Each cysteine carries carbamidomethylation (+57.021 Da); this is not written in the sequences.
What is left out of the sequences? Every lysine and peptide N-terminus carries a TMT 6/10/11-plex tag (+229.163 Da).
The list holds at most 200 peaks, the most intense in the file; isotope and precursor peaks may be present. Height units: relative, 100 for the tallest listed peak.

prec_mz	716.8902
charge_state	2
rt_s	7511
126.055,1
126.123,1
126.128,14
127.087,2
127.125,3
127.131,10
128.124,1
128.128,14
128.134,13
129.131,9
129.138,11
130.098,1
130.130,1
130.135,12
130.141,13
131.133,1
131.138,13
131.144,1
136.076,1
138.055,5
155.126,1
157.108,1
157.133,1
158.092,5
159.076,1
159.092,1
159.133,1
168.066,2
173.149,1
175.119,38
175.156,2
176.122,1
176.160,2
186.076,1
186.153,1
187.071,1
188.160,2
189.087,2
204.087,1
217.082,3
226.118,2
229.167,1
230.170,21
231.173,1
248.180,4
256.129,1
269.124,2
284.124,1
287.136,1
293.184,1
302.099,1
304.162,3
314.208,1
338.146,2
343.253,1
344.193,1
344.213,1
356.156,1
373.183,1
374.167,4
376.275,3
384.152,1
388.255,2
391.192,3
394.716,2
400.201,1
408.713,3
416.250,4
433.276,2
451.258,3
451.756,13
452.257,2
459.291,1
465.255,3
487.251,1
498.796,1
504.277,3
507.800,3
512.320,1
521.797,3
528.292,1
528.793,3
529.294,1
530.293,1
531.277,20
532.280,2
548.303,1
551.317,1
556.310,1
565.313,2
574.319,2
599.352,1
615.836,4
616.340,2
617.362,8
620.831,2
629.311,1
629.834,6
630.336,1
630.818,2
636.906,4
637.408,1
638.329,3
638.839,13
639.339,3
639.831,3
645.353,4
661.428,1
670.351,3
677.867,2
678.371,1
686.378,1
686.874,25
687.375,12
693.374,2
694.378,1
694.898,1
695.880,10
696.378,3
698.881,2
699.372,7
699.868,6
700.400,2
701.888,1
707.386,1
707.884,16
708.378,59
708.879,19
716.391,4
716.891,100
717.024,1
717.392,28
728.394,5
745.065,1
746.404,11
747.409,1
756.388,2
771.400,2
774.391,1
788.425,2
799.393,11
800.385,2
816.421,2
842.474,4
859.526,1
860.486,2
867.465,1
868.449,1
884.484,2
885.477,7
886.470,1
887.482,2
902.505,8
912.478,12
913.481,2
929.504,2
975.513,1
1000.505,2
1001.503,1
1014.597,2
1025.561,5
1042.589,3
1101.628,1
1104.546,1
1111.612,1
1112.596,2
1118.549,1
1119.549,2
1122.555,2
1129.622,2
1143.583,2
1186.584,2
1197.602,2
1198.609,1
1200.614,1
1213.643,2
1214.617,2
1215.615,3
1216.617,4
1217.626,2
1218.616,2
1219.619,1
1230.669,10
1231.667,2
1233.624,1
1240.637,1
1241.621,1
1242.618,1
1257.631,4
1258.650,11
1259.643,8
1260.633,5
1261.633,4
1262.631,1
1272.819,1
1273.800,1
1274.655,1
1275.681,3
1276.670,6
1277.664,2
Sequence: WDRELISER
Chance of being right: 99%
PTMs: only the fixed ones; Elemental formula: C60[13C]4H102N17[15N]O19; Calculated mass: 1431.7673 Da; Precursor error: -1.0 ppm; Cleavages seen: 8 of 8; Taxon: Homo sapiens; Residues the ladder does not order: none
Fragment matches:
716.891,precursor 2+
708.378,precursor-NH3 2+
175.119,y_1
717.392,precursor 2+ iso1
230.170,cleaved tag
531.277,b_2
708.879,precursor-NH3 2+ iso1
707.884,precursor-H2O 2+
128.128,tag reporter
126.128,tag reporter
451.756,y_7 2+
130.141,tag reporter
131.138,tag reporter
128.134,tag reporter
912.478,b_5-NH3
130.135,tag reporter
129.138,tag reporter
799.393,b_4-NH3
746.404,y_6
127.131,tag reporter
129.131,tag reporter
902.505,y_7
617.362,y_5
885.477,y_7-NH3
629.834,b_8 2+
1025.561,b_6-NH3
158.092,y_1-NH3
728.394,y_6-H2O
374.167,y_3-NH3
416.250,b_1
1042.589,b_6
217.082,int SE
391.192,y_3
408.713,b_4 2+
127.125,tag reporter
304.162,y_2
670.351,b_3-NH3
521.797,b_6 2+
465.255,b_5 2+
504.277,y_4
929.504,b_5
788.425,a_4
1112.596,b_7-NH3
1000.505,y_8-NH3
913.481,b_5-NH3 iso1
816.421,b_4
1014.597,a_6
532.280,b_2 iso1
452.257,y_7 2+ iso1
565.313,b_7 2+
1129.622,b_7
189.087,int SE-CO
388.255,a_1
620.831,b_8-H2O 2+
630.336,b_8 2+ iso1
1001.503,y_8-NH3 iso1
1101.628,a_7
747.409,y_6 iso1
231.173,cleaved tag iso1
400.201,b_4-NH3 2+
599.352,y_5-H2O
176.122,y_1 iso1
157.108,y_1-H2O
159.092,immonium W
287.136,y_2-NH3
373.183,y_3-H2O
556.310,b_7-H2O 2+
1111.612,b_7-H2O
131.133,tag reporter
487.251,y_4-NH3
126.123,tag reporter
130.130,tag reporter
512.320,int RELI
128.124,tag reporter
131.144,tag reporter
314.208,int LIS

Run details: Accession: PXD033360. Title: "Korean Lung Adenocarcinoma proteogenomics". The sample under study is from Homo sapiens. Conditions of this sample: material: lung tissue; clinical group: never-smoker lung adenocarcinoma without EGFR or ALK alteration; extract: tryptic peptides, high-pH reversed-phase fraction, global proteome; fraction: 10. Proteolysis was carried out with trypsin. MS2 spectra: HCD, acquired on Q Exactive.